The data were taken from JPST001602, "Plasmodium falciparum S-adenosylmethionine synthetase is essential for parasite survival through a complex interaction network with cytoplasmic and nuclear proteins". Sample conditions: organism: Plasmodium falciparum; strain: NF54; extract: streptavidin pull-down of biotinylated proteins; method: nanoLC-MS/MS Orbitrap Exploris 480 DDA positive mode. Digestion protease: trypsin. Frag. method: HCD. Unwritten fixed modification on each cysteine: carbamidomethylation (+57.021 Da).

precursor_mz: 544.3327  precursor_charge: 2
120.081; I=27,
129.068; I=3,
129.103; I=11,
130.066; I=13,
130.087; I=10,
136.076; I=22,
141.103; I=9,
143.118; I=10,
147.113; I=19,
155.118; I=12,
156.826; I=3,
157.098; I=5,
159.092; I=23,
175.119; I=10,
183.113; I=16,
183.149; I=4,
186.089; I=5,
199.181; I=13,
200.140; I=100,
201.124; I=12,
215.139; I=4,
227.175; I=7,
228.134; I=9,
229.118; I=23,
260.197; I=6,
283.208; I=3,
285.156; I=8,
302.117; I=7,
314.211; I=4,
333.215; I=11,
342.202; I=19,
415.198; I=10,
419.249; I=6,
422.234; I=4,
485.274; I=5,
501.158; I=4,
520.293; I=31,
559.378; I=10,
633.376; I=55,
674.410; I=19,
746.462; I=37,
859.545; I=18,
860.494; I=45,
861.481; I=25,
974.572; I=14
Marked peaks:
* 175.119 = y1
* 419.249 = y3
* 520.293 = y4
* 633.376 = y5
* 746.462 = y6
* 859.545 = y7
* 974.572 = y8
* 229.118 = b2
* 342.202 = b3
* 201.124 = a2
* 314.211 = a3
Top candidate: LDILLTMIR
Assignment confidence: secure, 99%
Competing matches: n/a
Mods: none
Mass error: +3.4 ppm
Explained intensity: 32%
Probable co-eluting peptide: NIWDLLSVK (2+, m/z 544.31): y1 147.113, b2 228.134, y3 333.215, y5 559.378, y6 674.410, y7 860.494